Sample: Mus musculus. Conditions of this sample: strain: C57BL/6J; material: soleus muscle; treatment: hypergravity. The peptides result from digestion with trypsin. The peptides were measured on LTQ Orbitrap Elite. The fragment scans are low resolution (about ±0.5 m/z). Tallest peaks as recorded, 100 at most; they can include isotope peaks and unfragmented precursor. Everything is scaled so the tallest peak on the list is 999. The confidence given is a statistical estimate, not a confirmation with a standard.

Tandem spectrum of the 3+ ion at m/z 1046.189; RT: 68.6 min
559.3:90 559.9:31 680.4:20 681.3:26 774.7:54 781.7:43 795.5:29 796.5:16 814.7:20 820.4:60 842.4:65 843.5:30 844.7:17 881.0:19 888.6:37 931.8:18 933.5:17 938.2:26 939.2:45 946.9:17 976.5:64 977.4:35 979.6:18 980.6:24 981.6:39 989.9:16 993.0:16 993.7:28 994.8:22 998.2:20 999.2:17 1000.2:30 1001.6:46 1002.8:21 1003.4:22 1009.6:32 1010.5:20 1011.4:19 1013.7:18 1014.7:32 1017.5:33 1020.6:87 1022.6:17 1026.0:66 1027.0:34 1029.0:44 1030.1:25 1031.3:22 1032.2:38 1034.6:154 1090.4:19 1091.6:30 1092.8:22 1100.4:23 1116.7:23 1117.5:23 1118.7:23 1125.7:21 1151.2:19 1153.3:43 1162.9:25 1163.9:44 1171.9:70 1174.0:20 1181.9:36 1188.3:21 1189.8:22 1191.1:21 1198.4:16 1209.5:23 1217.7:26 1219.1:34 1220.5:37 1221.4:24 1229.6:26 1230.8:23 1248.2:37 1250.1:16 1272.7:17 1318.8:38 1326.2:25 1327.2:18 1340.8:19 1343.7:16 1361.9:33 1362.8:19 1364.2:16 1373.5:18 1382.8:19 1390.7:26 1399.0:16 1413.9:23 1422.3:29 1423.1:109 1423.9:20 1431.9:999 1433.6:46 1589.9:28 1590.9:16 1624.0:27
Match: LPLQLDDAIRPEVEGEEDGRATVNQDTR (fairly confident)
Elemental formula: C130H214N40O50
Monoisotopic mass: 3135.5432 Da
Matched intensity: 7%
Backbone bonds with an ion: 2 of 27
Source protein: Aspartate--tRNA ligase, cytoplasmic (Dars1, Q922B2)
Precursor neutral mass: 3135.545 Da
Matched peaks:
| m/z | ion |
|---|---|
| 680.4 | b6 |
| 1589.9 | b14 |
| 1118.7 | b10-NH3 |
| 1423.1 | b26-NH3++ |
| 559.3 | y10++ or b10-H2O++ |
| 1590.9 | b14 isotope |